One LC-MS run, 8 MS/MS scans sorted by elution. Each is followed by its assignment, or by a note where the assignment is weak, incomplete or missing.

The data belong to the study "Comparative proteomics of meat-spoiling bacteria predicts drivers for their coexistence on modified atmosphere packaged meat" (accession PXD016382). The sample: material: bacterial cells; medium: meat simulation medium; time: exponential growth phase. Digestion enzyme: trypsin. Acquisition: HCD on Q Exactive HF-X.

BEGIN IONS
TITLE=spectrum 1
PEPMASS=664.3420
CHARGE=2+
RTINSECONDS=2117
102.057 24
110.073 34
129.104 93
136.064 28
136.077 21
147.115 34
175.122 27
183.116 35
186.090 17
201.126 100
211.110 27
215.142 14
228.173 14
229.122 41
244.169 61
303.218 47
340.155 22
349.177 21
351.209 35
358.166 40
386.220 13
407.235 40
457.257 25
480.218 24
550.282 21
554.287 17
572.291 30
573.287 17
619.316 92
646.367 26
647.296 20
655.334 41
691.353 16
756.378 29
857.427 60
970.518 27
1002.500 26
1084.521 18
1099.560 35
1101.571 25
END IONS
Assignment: EVEITHPDYPK
Estimated confidence: 99%
PTMs: none; Formula: C60H90N14O20; Observed mass: 1326.669 Da; Stretches of unproven order: E1-V2, P7-D8
Identified fragments:
m/z 201.126: a2
m/z 129.104: y1-H2O
m/z 619.316: y5
m/z 244.169: y2
m/z 857.427: y7
m/z 655.334: parent-H2O^2
m/z 229.122: b2
m/z 358.166: b3
m/z 407.235: y3
m/z 1099.560: y9
m/z 147.115: y1
m/z 110.073: imm H
m/z 756.378: y6
m/z 970.518: y8
m/z 211.110: b2-H2O
m/z 102.057: a1
m/z 340.155: b3-H2O
m/z 136.077: imm Y
m/z 550.282: y9^2
m/z 554.287: b5-H2O
m/z 691.353: b6-H2O
m/z 215.142: internal IT

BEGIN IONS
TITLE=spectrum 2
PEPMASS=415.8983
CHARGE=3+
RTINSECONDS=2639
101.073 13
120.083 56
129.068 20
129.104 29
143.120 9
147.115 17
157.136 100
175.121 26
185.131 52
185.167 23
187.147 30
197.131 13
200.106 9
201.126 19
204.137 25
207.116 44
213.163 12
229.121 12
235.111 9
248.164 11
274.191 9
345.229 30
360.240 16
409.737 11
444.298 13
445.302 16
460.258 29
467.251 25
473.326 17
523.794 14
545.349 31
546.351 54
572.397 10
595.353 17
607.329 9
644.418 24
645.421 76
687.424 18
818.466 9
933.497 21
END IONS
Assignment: AGAIDMDVLGKR
Estimated confidence: 99%
PTMs: none; Formula: C52H92N16O17S; Observed mass: 1244.673 Da; Stretches of unproven order: A1-G2, G10-K11
Identified fragments:
m/z 175.121: y1
m/z 467.251: y8^2
m/z 933.497: y8
m/z 129.068: b2
m/z 687.424: y6
m/z 473.326: y4
m/z 360.240: y3
m/z 523.794: y9^2
m/z 101.073: a2
m/z 409.737: y7^2
m/z 572.397: y5
m/z 818.466: y7
m/z 200.106: b3
Likely co-fragmented peptide: AIVTVLGR, charge 2, m/z 414.77; its peaks: b2 185.131, y3 345.229, y4 444.298, y5 545.349, y6 644.418

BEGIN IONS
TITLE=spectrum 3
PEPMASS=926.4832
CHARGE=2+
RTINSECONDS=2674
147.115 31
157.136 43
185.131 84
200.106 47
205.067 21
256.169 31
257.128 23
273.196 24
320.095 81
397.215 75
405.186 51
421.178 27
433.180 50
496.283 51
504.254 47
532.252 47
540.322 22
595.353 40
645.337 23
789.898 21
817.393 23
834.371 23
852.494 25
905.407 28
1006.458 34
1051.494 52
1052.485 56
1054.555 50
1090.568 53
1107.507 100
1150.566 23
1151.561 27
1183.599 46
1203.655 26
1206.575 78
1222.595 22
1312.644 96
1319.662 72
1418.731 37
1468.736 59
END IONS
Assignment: ALAQGVEESDTGVVVSYK
Estimated confidence: 99%
PTMs: none; Formula: C80H130N20O30; Observed mass: 1850.952 Da; Stretches of unproven order: A1-L2, G5-V6, S9-D10, T11-V13, S16-Y17
Identified fragments:
m/z 1312.644: y12
m/z 185.131: b2
m/z 397.215: y3
m/z 1468.736: y14
m/z 496.283: y4
m/z 1054.555: y10
m/z 1183.599: y11
m/z 157.136: a2
m/z 595.353: y5
m/z 256.169: b3
m/z 147.115: y1
m/z 852.494: y8
m/z 257.128: internal AQG
m/z 540.322: b6
m/z 789.898: y15-H2O^2
Likely co-fragmented peptide: GM[+15.9949]DIVIVTTANTDEEAR, charge 2, m/z 925.95; its peaks: b2 205.067, b3 320.095, b4 433.180, b5 532.252, b6 645.337, y7 834.371, y8 905.407, y9 1006.458, y10 1107.507, y11 1206.575, y12 1319.662, y13 1418.731

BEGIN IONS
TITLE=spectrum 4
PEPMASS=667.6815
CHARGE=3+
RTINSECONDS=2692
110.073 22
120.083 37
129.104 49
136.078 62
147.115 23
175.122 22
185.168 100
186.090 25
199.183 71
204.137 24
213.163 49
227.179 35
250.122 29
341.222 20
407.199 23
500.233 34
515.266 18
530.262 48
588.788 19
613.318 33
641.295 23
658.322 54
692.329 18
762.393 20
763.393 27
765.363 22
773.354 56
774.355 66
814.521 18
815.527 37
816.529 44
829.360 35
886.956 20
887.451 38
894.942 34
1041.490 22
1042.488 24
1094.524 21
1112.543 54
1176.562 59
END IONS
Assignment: IVAQYHIPHISTGDM[+15.9949]FR
Estimated confidence: 90%
PTMs: oxidation on M15; Formula: C90H137N25O25S; Observed mass: 2000.023 Da; Stretches of unproven order: I1-V2, A3-I7, P8-I10, S11-F16
Identified fragments:
m/z 185.168: a2
m/z 136.078: imm Y
m/z 1176.562: y10
m/z 213.163: b2
m/z 120.083: imm F
m/z 829.360: y7
m/z 500.233: internal AQYH
m/z 894.942: y15^2
m/z 110.073: imm H
m/z 765.363: y7-CH4SO
m/z 175.122: y1
m/z 588.788: y10^2
Likely co-fragmented peptide: KGFAEASAYDAIDGAPEER, charge 3, m/z 666.32; its peaks: y4 530.262, y6 658.322, b8 762.393, y7 773.354

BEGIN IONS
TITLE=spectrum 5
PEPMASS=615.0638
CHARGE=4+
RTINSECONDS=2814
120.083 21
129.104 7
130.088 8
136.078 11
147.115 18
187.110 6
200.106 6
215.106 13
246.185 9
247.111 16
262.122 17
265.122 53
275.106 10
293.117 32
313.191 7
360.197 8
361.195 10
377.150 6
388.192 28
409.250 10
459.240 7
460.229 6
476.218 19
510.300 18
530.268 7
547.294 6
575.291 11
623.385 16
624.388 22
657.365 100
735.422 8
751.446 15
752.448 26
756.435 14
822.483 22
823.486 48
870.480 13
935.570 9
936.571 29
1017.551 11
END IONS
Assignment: EGFKDVGQLDGGIATYGKDEMVK
Estimated confidence: 60%
Other contenders: other, 40%
Observed mass: 2456.226 Da
Identified fragments:
m/z 120.083: imm F
m/z 147.115: y1
m/z 136.078: imm Y
m/z 246.185: y2
m/z 360.197: y3-NH3
m/z 130.088: y1-NH3

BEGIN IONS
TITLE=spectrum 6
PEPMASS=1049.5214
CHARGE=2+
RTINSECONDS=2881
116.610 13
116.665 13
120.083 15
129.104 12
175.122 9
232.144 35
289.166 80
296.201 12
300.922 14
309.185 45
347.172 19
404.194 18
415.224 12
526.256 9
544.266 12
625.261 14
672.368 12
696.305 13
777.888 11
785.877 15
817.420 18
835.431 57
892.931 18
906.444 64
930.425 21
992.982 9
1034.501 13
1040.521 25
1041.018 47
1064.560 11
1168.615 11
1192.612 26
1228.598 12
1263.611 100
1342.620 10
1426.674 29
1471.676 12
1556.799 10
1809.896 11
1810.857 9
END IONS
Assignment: LSIVDVENGHQPLAYDDGR
Estimated confidence: 90%
PTMs: none; Formula: C90H140N26O32; Observed mass: 2097.028 Da; Stretches of unproven order: S2-I3, V4-D5, G9-H10, P12-L13, Y15-D16
Identified fragments:
m/z 906.444: y8
m/z 1041.018: parent-NH3^2
m/z 232.144: y2
m/z 1192.612: b11
m/z 1040.521: parent-H2O^2
m/z 347.172: y3
m/z 892.931: y16^2
m/z 785.877: y14^2
m/z 625.261: y5
m/z 696.305: y6
m/z 1034.501: y9
m/z 296.201: b3-H2O
m/z 1228.598: y11
m/z 415.224: internal SIVD
m/z 1471.676: y13
m/z 1064.560: b10
m/z 1342.620: y12
m/z 175.122: y1
m/z 992.982: y18^2

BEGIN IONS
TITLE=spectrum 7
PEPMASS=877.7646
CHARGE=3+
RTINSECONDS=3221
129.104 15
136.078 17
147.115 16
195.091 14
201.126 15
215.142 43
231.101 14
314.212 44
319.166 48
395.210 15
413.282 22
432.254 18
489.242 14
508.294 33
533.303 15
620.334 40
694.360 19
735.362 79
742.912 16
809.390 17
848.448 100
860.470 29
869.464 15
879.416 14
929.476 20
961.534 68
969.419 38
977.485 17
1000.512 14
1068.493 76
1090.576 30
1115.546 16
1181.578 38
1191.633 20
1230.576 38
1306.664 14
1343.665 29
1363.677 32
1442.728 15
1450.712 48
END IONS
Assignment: GHTVIGEDC[+57.0215]VISGDTEIIDSTIGDK
Estimated confidence: 99%
PTMs: carbamidomethylation on C9; Formula: C109H179N29O44S; Observed mass: 2630.272 Da; Stretches of unproven order: G1-H2, T3-V4, G6-E7, G23-D24
Identified fragments:
m/z 848.448: y8
m/z 735.362: y7
m/z 1068.493: b10
m/z 961.534: y9
m/z 319.166: y3
m/z 1450.712: y14
m/z 314.212: internal TVI
m/z 215.142: internal TI
m/z 620.334: y6
m/z 969.419: b9
m/z 1181.578: b11
m/z 508.294: b5
m/z 1363.677: y13
m/z 1090.576: y10
m/z 1191.633: y11
m/z 694.360: b7
m/z 432.254: y4
m/z 809.390: b8
m/z 147.115: y1
m/z 533.303: y5
m/z 395.210: b4
m/z 129.104: y1-H2O
m/z 201.126: internal TV
m/z 1306.664: y12
m/z 195.091: b2
m/z 231.101: internal TE

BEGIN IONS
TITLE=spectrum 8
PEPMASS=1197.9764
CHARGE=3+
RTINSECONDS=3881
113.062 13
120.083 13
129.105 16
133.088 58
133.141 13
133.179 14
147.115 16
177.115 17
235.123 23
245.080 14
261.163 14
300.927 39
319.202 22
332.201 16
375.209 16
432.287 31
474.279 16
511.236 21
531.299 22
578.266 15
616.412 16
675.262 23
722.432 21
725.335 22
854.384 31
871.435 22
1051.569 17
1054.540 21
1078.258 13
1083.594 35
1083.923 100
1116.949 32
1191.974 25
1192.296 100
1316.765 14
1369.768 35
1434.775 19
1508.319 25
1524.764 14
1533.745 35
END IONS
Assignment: EDVPHFEPLNNLSQTQLADKTQDELLAILTAK
Estimated confidence: 90%
PTMs: none; Formula: C158H255N41O54; Observed mass: 3590.907 Da; Stretches of unproven order: E1-D2, P4-H5, P8-D19, K20-L26, A27-I28, T30-A31
Identified fragments:
m/z 1083.923: y29^3 M+1
m/z 1192.296: parent-NH3^3
m/z 1369.768: y25^2
m/z 1083.594: y29^3
m/z 432.287: y4
m/z 854.384: b7
m/z 1191.974: parent-H2O^3
m/z 319.202: y3
m/z 725.335: b6
m/z 511.236: internal PHFE
m/z 722.432: y13^2
m/z 616.412: y6
m/z 147.115: y1
m/z 129.105: y1-H2O
m/z 578.266: b5
m/z 245.080: b2
m/z 120.083: imm F